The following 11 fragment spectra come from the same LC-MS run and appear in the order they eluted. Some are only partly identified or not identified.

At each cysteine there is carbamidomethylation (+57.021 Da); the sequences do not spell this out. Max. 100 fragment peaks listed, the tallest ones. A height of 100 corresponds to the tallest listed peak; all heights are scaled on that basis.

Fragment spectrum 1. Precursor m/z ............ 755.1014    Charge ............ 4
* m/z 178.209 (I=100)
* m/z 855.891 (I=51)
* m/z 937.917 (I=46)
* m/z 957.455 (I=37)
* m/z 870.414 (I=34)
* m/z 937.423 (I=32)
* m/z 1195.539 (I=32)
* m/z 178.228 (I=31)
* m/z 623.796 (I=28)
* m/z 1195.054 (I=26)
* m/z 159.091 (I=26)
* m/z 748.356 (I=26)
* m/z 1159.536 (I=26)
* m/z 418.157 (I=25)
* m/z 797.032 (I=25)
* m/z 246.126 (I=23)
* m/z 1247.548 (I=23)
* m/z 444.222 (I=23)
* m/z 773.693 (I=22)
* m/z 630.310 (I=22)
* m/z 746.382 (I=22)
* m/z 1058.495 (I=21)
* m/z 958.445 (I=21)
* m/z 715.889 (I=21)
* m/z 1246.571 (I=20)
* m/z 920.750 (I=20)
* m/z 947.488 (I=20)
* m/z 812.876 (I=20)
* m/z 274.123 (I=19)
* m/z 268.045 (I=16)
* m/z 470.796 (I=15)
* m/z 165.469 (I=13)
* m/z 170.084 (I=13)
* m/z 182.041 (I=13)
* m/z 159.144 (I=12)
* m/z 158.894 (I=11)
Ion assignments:
870.41	y8
957.46	y9 +S
1058.50	y10 +T
1159.54	y11 +T
1246.57	y12 +S
623.80	y12++
855.89	y16++
937.42	y17++ +Y
920.75	y25+++
418.16	b3 +WAC
630.31	b5 +LV
444.22	internal GGSK[GG]
159.09	imm. W
937.92	y17++ isotope
Ranked matches:
1. WACLVAGGSK[GG]YSEFTSTTSGTGHNQTR [0.90]
Molecular formula: C127H193N39O45S | Calculated monoisotopic mass: 3016.3733 Da | Precursor mass error: +1.0 ppm | Measured neutral mass: 3016.376 Da

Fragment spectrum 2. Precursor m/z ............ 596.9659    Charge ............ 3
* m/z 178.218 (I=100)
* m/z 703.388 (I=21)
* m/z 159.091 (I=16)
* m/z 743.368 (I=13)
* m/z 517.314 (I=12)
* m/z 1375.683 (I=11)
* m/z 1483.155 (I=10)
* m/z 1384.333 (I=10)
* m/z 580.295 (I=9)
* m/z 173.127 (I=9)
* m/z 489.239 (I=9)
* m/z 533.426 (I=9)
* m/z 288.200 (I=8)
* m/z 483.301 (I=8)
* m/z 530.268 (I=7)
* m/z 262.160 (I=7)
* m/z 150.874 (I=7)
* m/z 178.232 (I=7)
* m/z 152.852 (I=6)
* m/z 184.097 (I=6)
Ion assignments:
288.20	y2 +LR
517.31	y4 +TQ
703.39	y5 +W
1375.68	y9
743.37	y10-H2O++
530.27	internal K[GG]WT
159.09	imm. W
Ranked matches:
1. VWQWDEK[GG]WTQLR [0.90]
Molecular formula: C83H117N23O22 | Calculated monoisotopic mass: 1787.8744 Da | Precursor mass error: +0.8 ppm | Measured neutral mass: 1787.876 Da

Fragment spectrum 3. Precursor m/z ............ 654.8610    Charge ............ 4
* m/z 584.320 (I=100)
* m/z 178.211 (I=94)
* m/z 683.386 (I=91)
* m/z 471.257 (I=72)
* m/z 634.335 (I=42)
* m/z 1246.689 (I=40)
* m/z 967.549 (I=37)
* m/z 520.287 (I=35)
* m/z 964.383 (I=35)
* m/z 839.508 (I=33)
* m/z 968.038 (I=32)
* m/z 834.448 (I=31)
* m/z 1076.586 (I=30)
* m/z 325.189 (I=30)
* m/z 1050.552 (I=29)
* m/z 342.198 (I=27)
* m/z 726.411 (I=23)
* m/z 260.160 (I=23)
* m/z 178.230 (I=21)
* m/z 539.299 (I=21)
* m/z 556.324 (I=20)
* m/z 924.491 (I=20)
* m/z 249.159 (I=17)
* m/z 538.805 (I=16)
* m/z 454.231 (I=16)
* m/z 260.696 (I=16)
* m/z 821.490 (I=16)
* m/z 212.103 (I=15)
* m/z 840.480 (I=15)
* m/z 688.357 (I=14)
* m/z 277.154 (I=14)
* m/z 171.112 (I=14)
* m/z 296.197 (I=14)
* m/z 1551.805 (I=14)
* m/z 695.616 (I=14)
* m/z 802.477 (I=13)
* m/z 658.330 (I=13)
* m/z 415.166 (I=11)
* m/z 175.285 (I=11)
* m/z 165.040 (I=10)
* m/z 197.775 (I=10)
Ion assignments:
520.29	y4
634.34	y5 +N
834.45	y7 +TV
1076.59	y8 +K[GG]
538.81	y8++
1246.69	y10 +GI
584.32	b6
683.39	b7 +V
342.20	b7++
539.30	b11-H2O++
556.32	a6
296.20	internal VVP
Ranked matches:
1. SRPGSVVPTTLFQGIK[GG]TVNPTFR [0.90]
Molecular formula: C117H190N34O34 | Calculated monoisotopic mass: 2615.4184 Da | Precursor mass error: -1.3 ppm | Measured neutral mass: 2615.415 Da

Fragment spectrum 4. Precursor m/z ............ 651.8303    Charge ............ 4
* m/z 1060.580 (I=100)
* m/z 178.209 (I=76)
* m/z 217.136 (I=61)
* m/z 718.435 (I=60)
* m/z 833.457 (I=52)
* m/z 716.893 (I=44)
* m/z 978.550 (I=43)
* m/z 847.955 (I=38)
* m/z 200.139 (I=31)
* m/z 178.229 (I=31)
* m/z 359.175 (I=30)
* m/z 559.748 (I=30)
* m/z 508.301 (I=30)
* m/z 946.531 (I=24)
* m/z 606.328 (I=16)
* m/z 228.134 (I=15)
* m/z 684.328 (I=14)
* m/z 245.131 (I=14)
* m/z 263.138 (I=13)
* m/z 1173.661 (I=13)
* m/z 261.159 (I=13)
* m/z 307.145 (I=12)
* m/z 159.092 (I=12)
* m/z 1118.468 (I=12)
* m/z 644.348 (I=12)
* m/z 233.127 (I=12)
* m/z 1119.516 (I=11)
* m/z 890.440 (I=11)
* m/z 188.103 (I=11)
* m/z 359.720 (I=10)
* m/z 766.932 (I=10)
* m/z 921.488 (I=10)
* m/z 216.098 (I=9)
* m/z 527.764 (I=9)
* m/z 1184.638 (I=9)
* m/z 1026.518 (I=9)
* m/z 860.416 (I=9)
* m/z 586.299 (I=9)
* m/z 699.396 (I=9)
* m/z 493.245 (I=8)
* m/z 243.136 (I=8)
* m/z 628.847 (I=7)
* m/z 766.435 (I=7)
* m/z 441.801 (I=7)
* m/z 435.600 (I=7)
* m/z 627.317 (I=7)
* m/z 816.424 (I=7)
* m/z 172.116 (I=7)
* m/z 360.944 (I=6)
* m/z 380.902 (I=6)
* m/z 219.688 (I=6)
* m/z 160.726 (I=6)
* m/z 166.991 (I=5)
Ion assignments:
508.30	y4
718.44	y6 +PL
359.72	y6++
978.55	y8 +PY
216.10	b2 +NT
188.10	a2
Ranked matches:
1. NTFEFLK[GG]ENNFQPYPLPHVR [0.60]
Measured neutral mass: 2603.292 Da

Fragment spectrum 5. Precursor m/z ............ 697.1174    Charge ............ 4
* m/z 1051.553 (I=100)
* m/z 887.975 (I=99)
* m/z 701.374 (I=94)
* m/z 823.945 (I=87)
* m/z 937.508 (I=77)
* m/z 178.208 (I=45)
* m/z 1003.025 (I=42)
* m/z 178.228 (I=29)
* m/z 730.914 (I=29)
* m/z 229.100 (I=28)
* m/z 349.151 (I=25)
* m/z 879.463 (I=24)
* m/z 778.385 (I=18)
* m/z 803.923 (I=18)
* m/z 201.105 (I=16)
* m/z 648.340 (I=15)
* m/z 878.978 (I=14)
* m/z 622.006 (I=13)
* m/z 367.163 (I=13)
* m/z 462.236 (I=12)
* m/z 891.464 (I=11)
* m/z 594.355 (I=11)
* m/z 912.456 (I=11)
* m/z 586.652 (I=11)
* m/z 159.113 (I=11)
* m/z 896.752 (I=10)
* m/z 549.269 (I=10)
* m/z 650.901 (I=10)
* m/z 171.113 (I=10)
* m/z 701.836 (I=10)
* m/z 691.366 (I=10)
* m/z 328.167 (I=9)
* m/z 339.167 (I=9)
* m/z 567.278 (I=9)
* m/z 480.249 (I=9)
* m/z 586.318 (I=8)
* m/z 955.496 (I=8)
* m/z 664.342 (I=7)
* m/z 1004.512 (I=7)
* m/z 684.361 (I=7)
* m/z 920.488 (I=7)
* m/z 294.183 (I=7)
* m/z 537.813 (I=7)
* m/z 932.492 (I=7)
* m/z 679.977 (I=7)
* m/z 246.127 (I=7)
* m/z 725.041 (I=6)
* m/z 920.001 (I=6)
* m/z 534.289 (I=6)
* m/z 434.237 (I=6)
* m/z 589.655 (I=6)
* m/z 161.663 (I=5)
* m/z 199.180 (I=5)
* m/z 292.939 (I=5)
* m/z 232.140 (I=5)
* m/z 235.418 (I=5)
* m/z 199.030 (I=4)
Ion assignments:
537.81	y7++
594.36	y8++ +L
650.90	y9++ +L
730.91	y10++ +C
823.95	y12++ +GE
887.98	y13++ +Q
937.51	y14++ +V
1003.03	y15++ +M
1051.55	y16++ +P
701.37	y16+++
684.36	b7
912.46	b9 +PM
879.46	y13-NH3++
367.16	b4-H2O
480.25	b5-H2O
567.28	b6-H2O
201.11	internal PM-CO
229.10	internal PM
328.17	internal VPM
Ranked matches:
1. EGPTLSVPMVQGECLLK[GG]YQLRPR [0.90]
Molecular formula: C121H201N35O36S2 | Calculated monoisotopic mass: 2784.4415 Da | Precursor mass error: -0.4 ppm | Measured neutral mass: 2784.440 Da

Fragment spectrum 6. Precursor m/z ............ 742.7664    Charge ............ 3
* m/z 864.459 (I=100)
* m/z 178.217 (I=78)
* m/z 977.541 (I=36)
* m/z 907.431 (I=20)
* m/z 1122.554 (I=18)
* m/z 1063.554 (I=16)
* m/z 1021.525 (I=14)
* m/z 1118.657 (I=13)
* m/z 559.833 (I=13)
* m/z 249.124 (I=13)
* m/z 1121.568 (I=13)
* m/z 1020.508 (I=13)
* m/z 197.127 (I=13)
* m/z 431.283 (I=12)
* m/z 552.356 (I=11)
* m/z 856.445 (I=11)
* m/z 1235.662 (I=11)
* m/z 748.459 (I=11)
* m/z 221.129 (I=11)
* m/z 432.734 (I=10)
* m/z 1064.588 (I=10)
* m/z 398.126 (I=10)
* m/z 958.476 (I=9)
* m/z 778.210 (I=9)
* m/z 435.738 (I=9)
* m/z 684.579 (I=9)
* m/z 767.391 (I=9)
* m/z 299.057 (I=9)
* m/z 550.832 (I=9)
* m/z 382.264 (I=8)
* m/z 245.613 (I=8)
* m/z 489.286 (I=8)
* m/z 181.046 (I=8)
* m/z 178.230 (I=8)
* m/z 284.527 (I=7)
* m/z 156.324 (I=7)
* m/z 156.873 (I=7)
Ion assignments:
864.46	y7
432.73	y7++
977.54	y8 +L
552.36	b4
431.28	b7++ +PVL
1118.66	b10-H2O
559.83	b10-H2O++
Ranked matches:
1. K[GG]PVIPVLSSTILPSTYQIR [0.90]
Molecular formula: C102H172N26O29 | Calculated monoisotopic mass: 2225.2784 Da | Precursor mass error: -0.4 ppm | Measured neutral mass: 2225.277 Da

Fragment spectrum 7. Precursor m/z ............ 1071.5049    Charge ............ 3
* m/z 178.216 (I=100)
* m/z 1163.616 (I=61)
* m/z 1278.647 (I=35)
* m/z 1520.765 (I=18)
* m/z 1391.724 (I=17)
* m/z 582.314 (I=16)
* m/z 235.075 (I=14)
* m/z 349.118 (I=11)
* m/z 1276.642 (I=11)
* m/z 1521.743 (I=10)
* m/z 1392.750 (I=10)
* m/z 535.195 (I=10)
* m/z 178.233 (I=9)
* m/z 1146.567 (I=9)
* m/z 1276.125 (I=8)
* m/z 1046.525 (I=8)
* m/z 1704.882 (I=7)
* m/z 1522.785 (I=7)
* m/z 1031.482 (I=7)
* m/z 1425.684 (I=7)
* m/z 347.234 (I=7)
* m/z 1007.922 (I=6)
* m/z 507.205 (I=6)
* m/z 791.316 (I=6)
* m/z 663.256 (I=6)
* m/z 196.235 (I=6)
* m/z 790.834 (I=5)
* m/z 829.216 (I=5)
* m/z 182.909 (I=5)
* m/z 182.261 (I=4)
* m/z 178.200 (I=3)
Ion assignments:
1163.62	y9
582.31	y9++
1278.65	y10 +D
1391.72	y11 +L
1520.77	y12 +E
1704.88	y14 +AL
235.08	b2 +M[Oxidation]S
349.12	b3 +N
535.20	b4 +W
663.26	b5 +Q
791.32	b7 +GA
507.21	a4
Ranked matches:
1. M[Oxidation]SNWQGAIDSCLEALELDPSNTK[GG]ALYR [0.90]
Molecular formula: C136H214N38O48S2 | Calculated monoisotopic mass: 3211.4914 Da | Precursor mass error: +0.5 ppm | Measured neutral mass: 3211.493 Da

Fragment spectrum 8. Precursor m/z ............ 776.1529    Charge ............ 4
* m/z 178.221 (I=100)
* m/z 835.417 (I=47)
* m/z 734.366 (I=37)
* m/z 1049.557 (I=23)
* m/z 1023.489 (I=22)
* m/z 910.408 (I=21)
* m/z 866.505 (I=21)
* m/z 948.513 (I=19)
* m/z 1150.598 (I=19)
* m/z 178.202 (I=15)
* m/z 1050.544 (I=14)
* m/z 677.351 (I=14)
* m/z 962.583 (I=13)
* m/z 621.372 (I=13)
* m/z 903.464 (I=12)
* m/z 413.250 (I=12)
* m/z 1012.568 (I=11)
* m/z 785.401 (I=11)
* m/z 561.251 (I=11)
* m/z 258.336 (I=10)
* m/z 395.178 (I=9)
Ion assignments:
677.35	y7
734.37	y8 +G
835.42	y9 +T
948.51	y10 +I
1049.56	y11 +T
1150.60	y12 +T
910.41	b11
1023.49	b12 +L
413.25	internal LK[GG]G
Ranked matches:
1. [Acetyl]-AAHGGSAASSALK[GG]GLIQQFTTITGASESVGK [0.90]
Molecular formula: C132H217N39O47 | Calculated monoisotopic mass: 3100.5789 Da | Precursor mass error: +1.2 ppm | Measured neutral mass: 3100.582 Da

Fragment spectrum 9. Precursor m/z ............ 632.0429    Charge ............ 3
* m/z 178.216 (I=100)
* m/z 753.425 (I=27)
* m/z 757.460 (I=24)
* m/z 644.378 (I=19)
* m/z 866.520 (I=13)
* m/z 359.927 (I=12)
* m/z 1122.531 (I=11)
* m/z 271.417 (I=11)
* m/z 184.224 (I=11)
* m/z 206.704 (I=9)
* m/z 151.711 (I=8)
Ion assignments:
644.38	y5
757.46	y6 +L
753.43	b7
866.52	b8 +L
Ranked matches:
1. K[GG]GSVPLGLATVLQDLLR [0.90]
Molecular formula: C84H148N24O25 | Calculated monoisotopic mass: 1893.1047 Da | Precursor mass error: +1.1 ppm | Measured neutral mass: 1893.107 Da

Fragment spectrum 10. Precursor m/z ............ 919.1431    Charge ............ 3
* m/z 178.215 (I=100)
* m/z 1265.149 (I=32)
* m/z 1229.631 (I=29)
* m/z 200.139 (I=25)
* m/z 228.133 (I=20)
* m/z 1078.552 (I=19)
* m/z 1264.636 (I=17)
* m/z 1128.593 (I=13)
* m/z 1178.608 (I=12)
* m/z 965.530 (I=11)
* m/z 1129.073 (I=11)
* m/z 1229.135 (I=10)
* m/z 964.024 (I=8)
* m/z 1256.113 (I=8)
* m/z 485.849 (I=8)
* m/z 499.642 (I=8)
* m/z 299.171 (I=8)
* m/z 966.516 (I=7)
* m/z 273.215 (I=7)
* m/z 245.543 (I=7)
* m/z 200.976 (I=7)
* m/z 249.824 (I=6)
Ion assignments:
1078.55	y17++
1178.61	y19++ +TV
1229.14	y20++ +T
1264.64	y21++ +A
228.13	b2 +NL
299.17	b3 +A
1256.11	y21-NH3++
200.14	a2
Ranked matches:
1. NLATTVTEEILEK[GG]SFSEFGKLER [0.35]
2. NLATTVTEEILEKSFSEFGK[GG]LER [0.25]
Measured neutral mass: 2754.407 Da

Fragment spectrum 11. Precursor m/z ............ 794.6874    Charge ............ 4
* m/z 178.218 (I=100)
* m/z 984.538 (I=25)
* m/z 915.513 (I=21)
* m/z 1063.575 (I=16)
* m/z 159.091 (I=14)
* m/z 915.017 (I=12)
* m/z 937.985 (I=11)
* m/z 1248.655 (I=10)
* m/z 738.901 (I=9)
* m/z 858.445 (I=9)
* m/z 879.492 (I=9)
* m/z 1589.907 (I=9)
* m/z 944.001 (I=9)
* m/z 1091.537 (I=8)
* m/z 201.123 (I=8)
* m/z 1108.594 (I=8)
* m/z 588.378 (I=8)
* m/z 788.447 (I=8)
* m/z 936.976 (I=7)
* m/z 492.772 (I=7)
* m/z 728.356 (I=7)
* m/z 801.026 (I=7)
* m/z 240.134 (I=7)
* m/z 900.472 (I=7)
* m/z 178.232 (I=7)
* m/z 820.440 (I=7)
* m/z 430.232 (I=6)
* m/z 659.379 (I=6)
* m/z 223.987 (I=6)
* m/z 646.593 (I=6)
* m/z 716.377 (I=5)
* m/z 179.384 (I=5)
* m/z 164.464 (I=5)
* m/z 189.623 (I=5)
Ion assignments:
588.38	y6
788.45	y8 +EA
1063.58	y10 +FQ
1248.66	y12 +NA
738.90	b13++
1589.91	b14 +I
879.49	b16++ +PA
915.02	b17++ +A
240.13	internal PAA
915.51	b17++ isotope
Ranked matches:
1. LLGLGQK[GG]HLVMGDIPAAVNAFQEAASLLGK [0.90]
Molecular formula: C142H235N39O41S | Calculated monoisotopic mass: 3174.7223 Da | Precursor mass error: -0.6 ppm | Measured neutral mass: 3174.720 Da

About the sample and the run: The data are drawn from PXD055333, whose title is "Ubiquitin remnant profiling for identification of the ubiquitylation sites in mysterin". Organism: Homo sapiens. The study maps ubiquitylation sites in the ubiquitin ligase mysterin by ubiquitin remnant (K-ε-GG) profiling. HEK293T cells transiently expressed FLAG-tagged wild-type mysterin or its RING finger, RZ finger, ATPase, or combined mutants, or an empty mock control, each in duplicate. Sample details: strain: HEK293T; material: cells; genotype: mysterin RING finger mutant (H4014N) overexpression; extract: K-ε-GG ubiquitin remnant peptide enrichment. The peptides result from digestion with trypsin. Instrument and fragmentation method: Orbitrap Fusion Lumos, HCD.